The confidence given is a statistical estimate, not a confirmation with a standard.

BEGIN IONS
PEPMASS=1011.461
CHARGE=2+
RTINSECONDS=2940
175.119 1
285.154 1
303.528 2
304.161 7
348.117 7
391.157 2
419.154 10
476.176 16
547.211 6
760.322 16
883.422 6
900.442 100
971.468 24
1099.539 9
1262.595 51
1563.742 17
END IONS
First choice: (fo)-GFDAGANVYQAPPSSLDER
Confidence: highly likely
Modified residues: formylation on the N-terminus; Share of listed intensity explained: 91%; Backbone bonds with an ion: 10 of 18; Protein match: Aconitate hydratase, mitochondrial (CHLRE_01g042750v5, A0A2K3E7I5); Species: Chlamydomonas reinhardtii; Precursor neutral mass: 2020.907 Da; Stretches of unproven order: G1-D3, N7-V8, P12-D17
Peak labels: 175.119 = y1, 285.154 = int. ANV, 304.161 = y2, 348.117 = b3, 391.157 = a4, 419.154 = b4, 476.176 = b5, 547.211 = b6, 760.322 = b8, 900.442 = y8, 971.468 = y9, 1099.539 = y10, 1262.595 = y11

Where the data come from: The analysed material came from Chlamydomonas reinhardtii. Sample conditions: material: cells, membrane-enriched pellet; treatment: control (UV-B blocked); time: 16 h; medium: High Salt Medium. Proteins were subjected to digestion with trypsin. The spectra were recorded on Q Exactive HF.